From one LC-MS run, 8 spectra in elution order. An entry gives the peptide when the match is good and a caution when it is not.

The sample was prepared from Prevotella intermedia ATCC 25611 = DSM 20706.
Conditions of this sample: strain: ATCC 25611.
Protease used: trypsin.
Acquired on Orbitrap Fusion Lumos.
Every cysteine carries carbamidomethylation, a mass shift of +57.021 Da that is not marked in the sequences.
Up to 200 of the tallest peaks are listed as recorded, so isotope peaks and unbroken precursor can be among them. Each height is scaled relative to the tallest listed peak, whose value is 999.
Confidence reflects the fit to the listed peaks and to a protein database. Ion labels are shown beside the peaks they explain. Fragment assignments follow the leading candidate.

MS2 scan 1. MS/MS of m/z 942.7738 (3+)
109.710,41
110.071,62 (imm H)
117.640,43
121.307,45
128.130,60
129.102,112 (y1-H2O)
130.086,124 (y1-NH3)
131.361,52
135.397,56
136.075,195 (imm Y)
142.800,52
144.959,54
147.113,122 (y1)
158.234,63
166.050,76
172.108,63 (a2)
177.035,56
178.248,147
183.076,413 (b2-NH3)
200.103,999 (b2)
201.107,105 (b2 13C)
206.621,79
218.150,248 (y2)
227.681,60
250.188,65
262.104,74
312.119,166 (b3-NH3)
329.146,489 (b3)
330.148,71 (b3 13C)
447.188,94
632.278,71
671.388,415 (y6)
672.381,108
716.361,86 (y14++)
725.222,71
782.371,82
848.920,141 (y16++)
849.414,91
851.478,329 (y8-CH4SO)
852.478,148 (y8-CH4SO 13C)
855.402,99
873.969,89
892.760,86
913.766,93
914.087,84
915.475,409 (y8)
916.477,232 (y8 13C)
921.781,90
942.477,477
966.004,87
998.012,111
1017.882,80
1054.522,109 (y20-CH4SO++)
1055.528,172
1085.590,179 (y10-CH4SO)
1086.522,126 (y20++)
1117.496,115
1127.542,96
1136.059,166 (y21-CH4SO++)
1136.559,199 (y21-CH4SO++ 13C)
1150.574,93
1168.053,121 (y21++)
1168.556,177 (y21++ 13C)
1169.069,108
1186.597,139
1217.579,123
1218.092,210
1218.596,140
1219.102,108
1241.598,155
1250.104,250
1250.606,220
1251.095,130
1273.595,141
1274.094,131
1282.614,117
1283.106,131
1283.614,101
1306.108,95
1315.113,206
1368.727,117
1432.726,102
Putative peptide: AQEYYNTM(ox)LHQGGPAPHPM(ox)PGWLAK, fairly confident

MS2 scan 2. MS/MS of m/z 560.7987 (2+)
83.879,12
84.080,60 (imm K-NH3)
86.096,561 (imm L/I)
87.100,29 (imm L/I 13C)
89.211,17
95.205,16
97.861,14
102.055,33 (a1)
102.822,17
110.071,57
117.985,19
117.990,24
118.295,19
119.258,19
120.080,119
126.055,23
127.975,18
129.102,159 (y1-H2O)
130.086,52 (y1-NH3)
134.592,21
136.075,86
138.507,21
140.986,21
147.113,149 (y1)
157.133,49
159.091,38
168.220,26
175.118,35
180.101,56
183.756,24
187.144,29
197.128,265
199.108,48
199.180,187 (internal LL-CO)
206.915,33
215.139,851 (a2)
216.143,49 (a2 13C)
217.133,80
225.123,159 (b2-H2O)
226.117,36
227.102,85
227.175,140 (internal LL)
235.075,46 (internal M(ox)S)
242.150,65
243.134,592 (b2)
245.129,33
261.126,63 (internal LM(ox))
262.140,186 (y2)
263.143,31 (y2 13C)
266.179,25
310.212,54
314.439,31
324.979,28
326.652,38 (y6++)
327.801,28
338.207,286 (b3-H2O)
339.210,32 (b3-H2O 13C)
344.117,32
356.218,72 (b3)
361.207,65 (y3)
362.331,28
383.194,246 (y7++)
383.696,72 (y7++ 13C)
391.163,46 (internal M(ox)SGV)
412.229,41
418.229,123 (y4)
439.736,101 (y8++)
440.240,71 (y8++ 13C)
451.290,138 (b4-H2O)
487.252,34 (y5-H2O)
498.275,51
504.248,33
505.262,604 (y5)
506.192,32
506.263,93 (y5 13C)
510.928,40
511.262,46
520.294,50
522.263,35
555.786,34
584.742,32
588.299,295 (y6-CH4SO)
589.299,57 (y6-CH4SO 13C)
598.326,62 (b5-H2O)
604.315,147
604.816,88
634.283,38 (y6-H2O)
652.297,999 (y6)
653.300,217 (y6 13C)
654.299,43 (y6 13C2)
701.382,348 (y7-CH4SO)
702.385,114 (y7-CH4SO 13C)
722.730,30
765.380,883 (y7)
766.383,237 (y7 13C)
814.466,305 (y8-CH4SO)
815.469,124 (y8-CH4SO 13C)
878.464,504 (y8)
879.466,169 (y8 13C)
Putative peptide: ELLLM(ox)SGVDK, confident

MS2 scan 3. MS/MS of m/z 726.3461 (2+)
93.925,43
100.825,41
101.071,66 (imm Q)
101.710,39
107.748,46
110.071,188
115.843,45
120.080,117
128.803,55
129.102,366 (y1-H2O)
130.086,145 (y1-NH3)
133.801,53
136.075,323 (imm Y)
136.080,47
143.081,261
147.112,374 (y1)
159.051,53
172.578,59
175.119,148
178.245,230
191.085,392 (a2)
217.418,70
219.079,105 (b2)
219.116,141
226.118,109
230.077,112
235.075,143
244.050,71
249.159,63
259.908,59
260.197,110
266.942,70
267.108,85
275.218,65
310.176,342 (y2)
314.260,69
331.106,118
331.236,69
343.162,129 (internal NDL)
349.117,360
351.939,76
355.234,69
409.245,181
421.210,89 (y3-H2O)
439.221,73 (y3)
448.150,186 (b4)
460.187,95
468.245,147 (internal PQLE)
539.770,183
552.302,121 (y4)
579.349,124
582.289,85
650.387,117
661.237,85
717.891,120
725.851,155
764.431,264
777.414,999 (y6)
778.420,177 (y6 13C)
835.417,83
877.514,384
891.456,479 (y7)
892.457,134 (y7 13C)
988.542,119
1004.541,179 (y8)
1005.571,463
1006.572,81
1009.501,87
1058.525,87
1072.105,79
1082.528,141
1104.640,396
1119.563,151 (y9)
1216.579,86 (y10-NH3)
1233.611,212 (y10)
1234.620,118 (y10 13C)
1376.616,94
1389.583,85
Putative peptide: SMNDLNPQLEYK, confident

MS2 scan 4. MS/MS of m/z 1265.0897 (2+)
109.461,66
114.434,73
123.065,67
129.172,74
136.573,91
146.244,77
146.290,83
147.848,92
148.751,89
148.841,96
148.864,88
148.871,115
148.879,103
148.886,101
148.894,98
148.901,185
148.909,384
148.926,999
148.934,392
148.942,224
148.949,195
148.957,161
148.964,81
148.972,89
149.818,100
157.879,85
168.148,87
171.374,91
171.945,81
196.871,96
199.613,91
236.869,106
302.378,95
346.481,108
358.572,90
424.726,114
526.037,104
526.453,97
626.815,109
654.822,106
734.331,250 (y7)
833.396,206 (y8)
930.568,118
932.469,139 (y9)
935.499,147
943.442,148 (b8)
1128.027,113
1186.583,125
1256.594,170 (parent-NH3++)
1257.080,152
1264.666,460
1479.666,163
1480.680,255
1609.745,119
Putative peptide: KHCGVFDVSHMGEIVVSGNEAEK, tentative

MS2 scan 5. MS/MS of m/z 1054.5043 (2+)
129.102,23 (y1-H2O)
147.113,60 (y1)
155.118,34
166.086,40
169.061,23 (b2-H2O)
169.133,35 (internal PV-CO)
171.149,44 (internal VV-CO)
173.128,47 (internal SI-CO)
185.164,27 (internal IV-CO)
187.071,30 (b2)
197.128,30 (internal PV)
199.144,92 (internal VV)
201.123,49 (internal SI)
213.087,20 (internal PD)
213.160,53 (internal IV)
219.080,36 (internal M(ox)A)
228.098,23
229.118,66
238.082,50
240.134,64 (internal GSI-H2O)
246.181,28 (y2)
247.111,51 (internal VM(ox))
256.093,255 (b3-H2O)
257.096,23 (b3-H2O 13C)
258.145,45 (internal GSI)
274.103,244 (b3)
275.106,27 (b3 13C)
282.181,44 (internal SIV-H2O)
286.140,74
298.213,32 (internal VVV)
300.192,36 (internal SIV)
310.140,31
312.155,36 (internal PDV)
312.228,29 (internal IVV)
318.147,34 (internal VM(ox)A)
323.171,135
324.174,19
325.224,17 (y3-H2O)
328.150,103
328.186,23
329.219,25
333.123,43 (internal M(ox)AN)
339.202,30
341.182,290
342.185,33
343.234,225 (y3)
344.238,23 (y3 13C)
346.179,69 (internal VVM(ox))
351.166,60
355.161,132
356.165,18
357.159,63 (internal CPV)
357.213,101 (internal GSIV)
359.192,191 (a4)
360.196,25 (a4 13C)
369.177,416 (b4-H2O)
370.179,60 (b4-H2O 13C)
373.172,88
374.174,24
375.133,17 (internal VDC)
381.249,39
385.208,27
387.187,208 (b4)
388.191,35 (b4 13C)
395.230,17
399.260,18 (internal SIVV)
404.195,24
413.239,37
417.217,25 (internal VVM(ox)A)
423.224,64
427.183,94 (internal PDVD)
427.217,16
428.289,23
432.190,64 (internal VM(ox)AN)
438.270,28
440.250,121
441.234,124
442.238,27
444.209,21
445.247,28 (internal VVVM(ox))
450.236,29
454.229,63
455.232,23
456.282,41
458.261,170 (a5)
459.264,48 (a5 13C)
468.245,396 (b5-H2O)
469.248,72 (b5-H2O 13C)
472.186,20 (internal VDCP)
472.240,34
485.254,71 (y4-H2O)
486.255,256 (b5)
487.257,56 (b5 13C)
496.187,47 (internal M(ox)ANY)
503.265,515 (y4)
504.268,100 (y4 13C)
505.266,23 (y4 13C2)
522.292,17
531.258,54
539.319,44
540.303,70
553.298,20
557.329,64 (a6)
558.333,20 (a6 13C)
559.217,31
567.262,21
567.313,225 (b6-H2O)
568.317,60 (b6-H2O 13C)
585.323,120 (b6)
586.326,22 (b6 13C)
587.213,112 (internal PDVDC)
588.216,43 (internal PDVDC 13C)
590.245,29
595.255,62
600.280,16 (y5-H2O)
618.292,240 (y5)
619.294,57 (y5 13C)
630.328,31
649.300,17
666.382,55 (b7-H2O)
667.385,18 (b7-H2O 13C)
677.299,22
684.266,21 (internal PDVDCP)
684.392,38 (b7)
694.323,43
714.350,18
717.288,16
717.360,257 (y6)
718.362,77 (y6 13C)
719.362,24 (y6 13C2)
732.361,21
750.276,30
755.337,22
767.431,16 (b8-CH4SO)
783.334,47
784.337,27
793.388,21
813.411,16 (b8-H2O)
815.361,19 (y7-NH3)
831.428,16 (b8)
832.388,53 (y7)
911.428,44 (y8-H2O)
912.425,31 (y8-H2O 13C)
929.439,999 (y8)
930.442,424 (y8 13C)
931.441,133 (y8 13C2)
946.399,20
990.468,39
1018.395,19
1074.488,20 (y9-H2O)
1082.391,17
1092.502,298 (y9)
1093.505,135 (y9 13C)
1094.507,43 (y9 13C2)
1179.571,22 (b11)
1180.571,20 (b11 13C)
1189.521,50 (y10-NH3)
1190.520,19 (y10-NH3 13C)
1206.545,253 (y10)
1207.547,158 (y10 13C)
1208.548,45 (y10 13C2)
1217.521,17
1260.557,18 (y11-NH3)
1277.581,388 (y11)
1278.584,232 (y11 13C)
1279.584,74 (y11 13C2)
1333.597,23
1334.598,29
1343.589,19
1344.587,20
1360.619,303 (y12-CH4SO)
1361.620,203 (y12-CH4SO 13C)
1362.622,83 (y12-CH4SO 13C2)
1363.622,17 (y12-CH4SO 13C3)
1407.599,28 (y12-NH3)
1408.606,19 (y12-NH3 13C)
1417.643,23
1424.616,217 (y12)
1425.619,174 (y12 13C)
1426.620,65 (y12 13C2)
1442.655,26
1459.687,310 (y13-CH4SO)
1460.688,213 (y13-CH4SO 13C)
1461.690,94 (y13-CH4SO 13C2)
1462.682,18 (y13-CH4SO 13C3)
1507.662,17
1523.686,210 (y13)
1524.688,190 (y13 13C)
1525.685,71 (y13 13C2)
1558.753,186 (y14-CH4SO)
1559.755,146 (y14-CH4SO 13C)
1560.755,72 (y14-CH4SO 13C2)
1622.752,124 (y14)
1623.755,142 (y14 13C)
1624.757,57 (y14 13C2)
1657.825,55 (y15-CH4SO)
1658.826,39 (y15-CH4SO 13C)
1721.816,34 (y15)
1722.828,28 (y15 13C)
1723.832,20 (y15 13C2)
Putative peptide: EGSIVVVM(ox)ANYPDVDCPVK, confident

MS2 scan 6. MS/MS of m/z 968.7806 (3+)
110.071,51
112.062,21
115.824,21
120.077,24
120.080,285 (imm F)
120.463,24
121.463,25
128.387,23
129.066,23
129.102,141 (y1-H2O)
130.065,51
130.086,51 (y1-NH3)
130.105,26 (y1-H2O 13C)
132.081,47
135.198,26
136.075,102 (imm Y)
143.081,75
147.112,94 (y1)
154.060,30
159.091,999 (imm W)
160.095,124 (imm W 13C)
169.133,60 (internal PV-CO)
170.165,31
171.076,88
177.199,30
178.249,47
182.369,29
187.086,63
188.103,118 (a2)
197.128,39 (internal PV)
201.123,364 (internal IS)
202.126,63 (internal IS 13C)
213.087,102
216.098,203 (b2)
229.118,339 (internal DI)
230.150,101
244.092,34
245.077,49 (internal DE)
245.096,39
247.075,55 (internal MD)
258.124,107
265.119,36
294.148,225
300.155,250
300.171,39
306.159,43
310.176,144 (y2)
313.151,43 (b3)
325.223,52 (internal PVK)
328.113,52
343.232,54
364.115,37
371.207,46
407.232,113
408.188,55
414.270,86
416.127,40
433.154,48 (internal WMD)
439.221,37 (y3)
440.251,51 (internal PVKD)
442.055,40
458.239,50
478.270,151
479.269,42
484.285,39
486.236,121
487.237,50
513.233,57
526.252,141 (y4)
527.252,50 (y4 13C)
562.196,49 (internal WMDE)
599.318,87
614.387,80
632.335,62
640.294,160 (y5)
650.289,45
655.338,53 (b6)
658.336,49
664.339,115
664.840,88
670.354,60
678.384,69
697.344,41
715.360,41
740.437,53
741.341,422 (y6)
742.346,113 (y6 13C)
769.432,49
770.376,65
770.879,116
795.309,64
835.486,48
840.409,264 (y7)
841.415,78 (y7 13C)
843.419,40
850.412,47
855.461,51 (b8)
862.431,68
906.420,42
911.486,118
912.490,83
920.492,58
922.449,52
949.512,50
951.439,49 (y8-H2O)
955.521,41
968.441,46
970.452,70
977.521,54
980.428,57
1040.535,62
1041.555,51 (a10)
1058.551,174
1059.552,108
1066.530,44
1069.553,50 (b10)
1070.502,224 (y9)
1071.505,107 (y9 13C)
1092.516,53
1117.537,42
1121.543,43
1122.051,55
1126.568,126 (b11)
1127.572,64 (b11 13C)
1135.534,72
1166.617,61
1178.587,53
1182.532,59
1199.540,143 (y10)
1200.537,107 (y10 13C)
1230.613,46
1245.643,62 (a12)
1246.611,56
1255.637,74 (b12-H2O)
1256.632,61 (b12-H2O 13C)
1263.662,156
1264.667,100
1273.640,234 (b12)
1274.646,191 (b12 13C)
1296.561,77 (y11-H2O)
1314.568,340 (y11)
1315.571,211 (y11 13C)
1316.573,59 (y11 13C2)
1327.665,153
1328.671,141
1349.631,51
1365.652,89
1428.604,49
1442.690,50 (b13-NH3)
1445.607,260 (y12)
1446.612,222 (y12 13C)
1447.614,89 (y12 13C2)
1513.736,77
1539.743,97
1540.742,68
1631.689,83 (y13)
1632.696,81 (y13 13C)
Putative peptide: NTPVKDISVDGFWMDETEVTNSEYK, confident

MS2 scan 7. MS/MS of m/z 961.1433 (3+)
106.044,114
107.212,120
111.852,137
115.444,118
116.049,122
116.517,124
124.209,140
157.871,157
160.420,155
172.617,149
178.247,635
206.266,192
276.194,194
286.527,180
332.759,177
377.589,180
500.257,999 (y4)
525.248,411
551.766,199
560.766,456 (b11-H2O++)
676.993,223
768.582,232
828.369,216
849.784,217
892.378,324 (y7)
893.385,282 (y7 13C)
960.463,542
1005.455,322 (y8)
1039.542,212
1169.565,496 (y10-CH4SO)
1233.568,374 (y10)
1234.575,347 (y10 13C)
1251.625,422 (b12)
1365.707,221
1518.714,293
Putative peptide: DAENKPVEGTPILGQVDILNM(ox)MPNNR, doubtful or DAENKPVEGTPILGQVDILNMM(ox)PNNR, doubtful

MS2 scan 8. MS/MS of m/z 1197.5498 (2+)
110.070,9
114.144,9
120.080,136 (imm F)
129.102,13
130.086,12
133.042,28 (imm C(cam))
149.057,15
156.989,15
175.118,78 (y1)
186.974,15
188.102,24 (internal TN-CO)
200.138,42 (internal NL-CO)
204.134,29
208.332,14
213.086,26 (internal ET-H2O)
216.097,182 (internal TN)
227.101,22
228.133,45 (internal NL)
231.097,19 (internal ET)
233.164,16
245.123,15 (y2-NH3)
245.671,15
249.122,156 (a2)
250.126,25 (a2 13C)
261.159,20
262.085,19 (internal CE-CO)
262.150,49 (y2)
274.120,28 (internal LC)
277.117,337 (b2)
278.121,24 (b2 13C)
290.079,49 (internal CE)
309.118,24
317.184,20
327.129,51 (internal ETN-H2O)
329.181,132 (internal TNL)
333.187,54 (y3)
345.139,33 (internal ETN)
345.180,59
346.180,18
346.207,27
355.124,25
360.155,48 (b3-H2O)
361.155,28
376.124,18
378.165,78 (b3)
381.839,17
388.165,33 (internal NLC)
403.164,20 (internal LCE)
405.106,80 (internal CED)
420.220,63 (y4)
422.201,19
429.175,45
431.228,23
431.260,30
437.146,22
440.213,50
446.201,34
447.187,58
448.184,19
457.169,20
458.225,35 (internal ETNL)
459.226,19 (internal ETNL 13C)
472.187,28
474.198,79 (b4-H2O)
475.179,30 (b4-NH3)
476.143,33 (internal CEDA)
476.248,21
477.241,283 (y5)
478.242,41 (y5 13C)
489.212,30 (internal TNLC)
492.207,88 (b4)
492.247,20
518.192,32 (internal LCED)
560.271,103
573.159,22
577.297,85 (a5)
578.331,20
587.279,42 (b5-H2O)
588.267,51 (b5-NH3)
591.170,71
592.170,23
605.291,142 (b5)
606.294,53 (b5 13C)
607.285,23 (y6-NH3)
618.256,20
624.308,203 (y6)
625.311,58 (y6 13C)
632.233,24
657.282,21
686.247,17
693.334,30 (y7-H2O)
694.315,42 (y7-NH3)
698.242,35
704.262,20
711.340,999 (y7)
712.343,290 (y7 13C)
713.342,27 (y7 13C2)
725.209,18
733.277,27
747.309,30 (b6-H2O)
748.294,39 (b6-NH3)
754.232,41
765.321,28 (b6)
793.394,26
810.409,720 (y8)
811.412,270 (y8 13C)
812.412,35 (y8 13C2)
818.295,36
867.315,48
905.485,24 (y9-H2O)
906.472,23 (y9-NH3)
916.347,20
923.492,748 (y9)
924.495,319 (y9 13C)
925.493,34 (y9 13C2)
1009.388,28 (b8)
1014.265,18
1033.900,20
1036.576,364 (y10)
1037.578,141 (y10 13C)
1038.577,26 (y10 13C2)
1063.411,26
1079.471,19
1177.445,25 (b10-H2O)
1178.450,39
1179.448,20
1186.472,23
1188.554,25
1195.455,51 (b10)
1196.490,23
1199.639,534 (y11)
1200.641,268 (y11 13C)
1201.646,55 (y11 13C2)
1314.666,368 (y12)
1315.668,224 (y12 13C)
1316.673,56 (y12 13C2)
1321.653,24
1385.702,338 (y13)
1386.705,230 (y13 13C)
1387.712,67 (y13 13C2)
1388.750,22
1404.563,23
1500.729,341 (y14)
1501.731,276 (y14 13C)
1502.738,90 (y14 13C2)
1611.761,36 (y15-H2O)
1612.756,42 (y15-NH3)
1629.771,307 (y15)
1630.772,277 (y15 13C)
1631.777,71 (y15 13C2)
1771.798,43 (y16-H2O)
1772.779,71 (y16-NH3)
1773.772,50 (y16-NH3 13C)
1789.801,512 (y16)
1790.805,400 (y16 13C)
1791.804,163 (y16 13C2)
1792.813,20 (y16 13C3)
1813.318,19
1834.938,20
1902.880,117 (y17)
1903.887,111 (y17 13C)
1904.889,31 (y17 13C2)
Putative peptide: FETNLCEDADYIIVSFGSASR, confident